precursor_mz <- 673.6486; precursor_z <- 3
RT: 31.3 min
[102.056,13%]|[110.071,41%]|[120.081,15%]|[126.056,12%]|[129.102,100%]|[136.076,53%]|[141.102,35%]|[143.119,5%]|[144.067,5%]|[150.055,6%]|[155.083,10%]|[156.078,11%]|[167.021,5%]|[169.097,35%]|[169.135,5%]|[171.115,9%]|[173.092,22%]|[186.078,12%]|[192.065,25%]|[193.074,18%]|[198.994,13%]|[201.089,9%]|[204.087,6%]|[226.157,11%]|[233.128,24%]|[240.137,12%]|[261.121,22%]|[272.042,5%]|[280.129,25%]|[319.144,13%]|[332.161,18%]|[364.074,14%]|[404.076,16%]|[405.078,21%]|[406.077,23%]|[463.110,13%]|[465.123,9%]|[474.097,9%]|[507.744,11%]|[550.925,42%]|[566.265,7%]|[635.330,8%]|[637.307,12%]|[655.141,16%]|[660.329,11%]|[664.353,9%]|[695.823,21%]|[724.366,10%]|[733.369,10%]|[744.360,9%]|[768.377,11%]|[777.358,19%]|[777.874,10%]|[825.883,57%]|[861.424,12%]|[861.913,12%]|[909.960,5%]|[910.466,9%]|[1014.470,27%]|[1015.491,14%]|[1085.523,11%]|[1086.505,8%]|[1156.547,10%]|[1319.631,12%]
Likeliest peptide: EAPAPYAYAAPKYYGSHY - confident
Modifications: none | Molecular formula: C97H127N21O27 | Theoretical neutral mass: 2017.9210 Da | Precursor mass error: +1.5 ppm | Explained intensity: 37% | Protein: Pupal cuticle protein-like (LOC103514032, A0A1S4EH50) | Location: 405-422 | Organism: Diaphorina citri | Neutral mass: 2017.924 Da | Residues the ladder does not order: E1-A2, P11-S16, H17-Y18
Interpreted peaks: 102.06 is a1, 110.07 is immonium H, 136.08 is immonium Y, 173.09 is a2, 201.09 is b2, 240.14 is internal APA, 280.13 is b3-H2O, 319.14 is y2, 332.16 is internal APY, 507.74 is y8²⁺, 566.27 is internal PYAYA, 637.31 is internal PYAYAA, 695.82 is y12²⁺, 777.36 is y13²⁺, 825.88 is y14²⁺, 861.42 is y15²⁺, 1014.47 is y8, 1085.52 is y9, 1156.55 is y10, 1319.63 is y11

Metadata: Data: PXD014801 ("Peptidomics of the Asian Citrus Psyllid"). The sample derives from Diaphorina citri. Peptides analyzed as is, no protease digest. Data were collected on Orbitrap Fusion Lumos.